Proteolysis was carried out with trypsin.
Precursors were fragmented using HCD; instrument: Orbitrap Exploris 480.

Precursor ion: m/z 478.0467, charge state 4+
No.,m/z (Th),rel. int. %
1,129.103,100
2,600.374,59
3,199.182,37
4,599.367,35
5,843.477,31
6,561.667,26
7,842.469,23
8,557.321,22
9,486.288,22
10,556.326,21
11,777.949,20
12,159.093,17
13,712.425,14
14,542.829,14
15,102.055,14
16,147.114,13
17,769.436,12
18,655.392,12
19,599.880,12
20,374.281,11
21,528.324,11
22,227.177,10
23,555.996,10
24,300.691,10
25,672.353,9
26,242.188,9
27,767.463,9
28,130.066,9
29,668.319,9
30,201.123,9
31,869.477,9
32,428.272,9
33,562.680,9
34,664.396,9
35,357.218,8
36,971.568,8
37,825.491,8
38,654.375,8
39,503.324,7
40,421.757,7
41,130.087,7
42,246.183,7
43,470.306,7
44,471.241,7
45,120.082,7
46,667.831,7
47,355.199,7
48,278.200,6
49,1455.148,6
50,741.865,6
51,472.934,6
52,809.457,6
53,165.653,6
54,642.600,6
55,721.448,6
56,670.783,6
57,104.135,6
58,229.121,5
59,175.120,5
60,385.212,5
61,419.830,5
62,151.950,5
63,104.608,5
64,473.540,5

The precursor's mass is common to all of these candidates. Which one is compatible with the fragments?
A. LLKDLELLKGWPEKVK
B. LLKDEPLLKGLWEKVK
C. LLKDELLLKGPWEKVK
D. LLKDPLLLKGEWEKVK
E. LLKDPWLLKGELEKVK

A
Compare the matched b and y ions: 17 for A, 9 for B, 14 for C, 9 for D and 9 for E.

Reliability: near certain
Peak labels: Imm-E (102.055), y1-H2O (129.103), y1-NH3 (130.087), y1 (147.114), Imm-W (159.093), a2 (199.182), int DL-CO (201.123), b2 (227.177), int DL (229.121), int LK (242.188), y2 (246.183), y5²⁺ (300.691), int PEK (355.199), y3 (374.281), y6-NH3²⁺ (385.212), b4 (470.306), precursor-H2O⁴⁺ (473.540), y8²⁺ (486.288), y4 (503.324), y9²⁺ (542.829), y14³⁺ (561.667), y10²⁺ (599.367), y5 (600.374), b11²⁺ (655.392), b6 (712.425), y6-NH3 (769.436), y13²⁺ (777.949), y7 (843.477), y8 (971.568)